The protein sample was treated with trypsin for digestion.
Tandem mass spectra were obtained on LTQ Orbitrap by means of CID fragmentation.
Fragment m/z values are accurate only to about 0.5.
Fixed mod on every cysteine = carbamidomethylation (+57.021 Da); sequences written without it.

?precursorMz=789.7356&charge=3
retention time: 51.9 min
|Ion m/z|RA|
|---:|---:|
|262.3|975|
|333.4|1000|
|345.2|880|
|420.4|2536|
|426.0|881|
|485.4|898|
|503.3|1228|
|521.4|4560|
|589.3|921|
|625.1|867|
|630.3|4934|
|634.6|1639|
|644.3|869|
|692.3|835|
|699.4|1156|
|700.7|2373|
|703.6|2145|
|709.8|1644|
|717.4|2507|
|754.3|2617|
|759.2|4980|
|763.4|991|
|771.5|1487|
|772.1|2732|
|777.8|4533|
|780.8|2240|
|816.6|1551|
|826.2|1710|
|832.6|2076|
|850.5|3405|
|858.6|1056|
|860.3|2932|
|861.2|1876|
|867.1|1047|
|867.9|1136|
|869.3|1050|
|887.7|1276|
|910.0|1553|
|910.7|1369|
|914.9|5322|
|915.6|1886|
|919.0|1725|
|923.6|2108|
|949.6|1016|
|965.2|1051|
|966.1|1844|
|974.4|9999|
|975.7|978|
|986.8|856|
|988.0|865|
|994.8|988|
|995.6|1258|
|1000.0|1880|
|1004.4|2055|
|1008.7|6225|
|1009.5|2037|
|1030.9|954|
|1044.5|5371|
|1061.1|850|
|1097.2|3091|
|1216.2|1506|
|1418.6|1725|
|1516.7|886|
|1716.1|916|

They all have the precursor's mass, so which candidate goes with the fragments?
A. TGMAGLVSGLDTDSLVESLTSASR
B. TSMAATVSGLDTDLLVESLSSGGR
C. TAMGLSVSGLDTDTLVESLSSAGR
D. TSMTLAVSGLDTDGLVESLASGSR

A, TGMAGLVSGLDTDSLVESLTSASR. Match counts for b and y ions: 17 for A, 2 for B, 1 for C and 4 for D.

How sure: probable, 90%
Fragment annotation:
974.4 b20^2
914.9 b19-H2O^2
759.2 b16^2
630.3 b7
521.4 y5
850.5 y8
1097.2 b23^2
420.4 y4
717.4 b8
832.6 y8-H2O
1004.4 y20^2
919.0 y18^2
1418.6 b15
826.2 y16^2
709.8 b15^2
634.6 y6
910.0 y18-H2O^2
887.7 b10
503.3 y5-H2O or a6
699.4 b8-H2O
867.9 b18^2
858.6 b18-H2O^2
869.3 y17^2 or b10-H2O
949.6 y9
333.4 y3
975.7 y19^2
262.3 y2
426.0 y8^2
644.3 b14-H2O^2